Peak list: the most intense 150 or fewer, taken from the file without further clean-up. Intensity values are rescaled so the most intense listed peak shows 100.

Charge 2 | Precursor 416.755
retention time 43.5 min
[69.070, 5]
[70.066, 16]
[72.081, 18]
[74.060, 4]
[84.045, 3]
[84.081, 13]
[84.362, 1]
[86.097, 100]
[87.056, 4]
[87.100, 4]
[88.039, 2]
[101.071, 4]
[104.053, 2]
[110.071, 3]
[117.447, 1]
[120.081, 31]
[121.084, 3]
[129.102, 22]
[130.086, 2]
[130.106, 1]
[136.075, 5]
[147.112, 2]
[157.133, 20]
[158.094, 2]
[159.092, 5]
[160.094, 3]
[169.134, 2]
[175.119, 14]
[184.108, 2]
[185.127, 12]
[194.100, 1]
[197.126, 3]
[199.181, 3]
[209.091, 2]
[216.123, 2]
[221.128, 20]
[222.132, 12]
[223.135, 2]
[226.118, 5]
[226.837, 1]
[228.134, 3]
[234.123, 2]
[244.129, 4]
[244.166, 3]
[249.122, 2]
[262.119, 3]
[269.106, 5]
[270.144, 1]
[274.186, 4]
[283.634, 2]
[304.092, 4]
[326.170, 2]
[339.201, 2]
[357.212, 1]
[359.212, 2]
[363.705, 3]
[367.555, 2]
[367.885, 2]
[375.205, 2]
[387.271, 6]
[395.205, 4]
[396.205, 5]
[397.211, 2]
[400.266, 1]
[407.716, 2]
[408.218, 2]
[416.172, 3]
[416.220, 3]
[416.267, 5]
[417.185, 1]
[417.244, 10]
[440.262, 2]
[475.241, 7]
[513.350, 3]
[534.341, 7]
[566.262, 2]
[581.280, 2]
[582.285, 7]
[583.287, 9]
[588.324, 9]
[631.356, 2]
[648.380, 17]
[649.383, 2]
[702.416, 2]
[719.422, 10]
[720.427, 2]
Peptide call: IANFLVR
Posterior probability: 99%
Modified residues: none
Formula: C39H65N11O9
Theoretical neutral mass: 831.4967 Da
Share of listed intensity explained: 50%
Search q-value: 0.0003
Order taken from the database: none
Labelled peaks:
m/z 86.097: Imm-L/I
m/z 120.081: Imm-F
m/z 157.133: a(2)
m/z 72.081: Imm-V
m/z 648.380: y(5)
m/z 175.119: y(1)
m/z 185.127: b(2)
m/z 719.422: y(6)
m/z 534.341: y(4)
m/z 387.271: y(3)
m/z 87.056: Imm-N
m/z 87.100: Imm-L/I M+1
m/z 274.186: y(2)
m/z 121.084: Imm-F M+1
m/z 262.119: internal NF
m/z 649.383: y(5) M+1
m/z 375.205: internal NFL
m/z 720.427: y(6) M+1
m/z 631.356: y(5)-NH3
m/z 234.123: internal NF-CO
m/z 158.094: y(1)-NH3

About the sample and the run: The sample under study is from Maribacter sp. MAR_2009_72. Recorded for this sample: strain: MAR_2009_72 (DSM 29384); material: cells; medium: HaHa_100V with 0.3 g/L casamino acids; treatment: galactose; dose: 2 g/L; time: harvest at OD600 0.25. The protease here was trypsin. The mass spectrometer used was Q Exactive HF, with HCD as the fragmentation method.